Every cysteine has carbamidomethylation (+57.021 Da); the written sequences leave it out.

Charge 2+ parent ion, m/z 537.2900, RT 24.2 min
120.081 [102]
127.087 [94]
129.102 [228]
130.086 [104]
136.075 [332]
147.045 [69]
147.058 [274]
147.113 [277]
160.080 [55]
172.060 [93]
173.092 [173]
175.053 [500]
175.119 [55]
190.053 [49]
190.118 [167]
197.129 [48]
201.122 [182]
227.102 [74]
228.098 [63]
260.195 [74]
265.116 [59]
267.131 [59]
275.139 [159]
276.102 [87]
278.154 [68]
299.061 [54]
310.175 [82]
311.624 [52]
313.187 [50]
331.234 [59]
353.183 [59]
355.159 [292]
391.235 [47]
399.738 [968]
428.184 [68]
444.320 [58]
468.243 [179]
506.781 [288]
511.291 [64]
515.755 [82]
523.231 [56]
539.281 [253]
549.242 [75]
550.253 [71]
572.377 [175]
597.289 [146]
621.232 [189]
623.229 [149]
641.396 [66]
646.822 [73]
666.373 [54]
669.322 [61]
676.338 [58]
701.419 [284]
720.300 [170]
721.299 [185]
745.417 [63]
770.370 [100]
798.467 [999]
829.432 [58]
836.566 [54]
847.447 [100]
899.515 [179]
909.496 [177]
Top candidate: (carb)-MTPEQLAIK (prob. 0.99)
Modifications: carbamylation on the N-terminus
Elemental formula: C46H80N12O15S
Theoretical neutral mass: 1072.5587 Da
Mass error: +6.3 ppm
Explained intensity: 53%
Backbone bonds with an ion: 8 of 8
Protein: 26S proteasome non-ATPase regulatory subunit 14 (PSMD14, O00487)
Organism: Homo sapiens
Residues the ladder does not order: none
Marked peaks: {"y1+": 147.113, "y2+": 260.195, "y3+": 331.234, "y4+": 444.320, "y5+": 572.377, "y6+": 701.419, "y7+": 798.467, "y7++": 399.738, "y8+": 899.515, "b1+": 175.053, "b2+": 276.102, "y1-H2O+": 129.102, "y1-NH3+": 130.086, "a1+": 147.058, "int PE": 227.102, "int QLA": 313.187, "int PEQ": 355.159, "int PEQL": 468.243, "int PEQLA": 539.281}

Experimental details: The material is from Homo sapiens. Experimental condition: run type: fraction series; strain: HEK293; material: cells; fraction: 04. Digestion enzyme: trypsin. Fragmentation technique: HCD.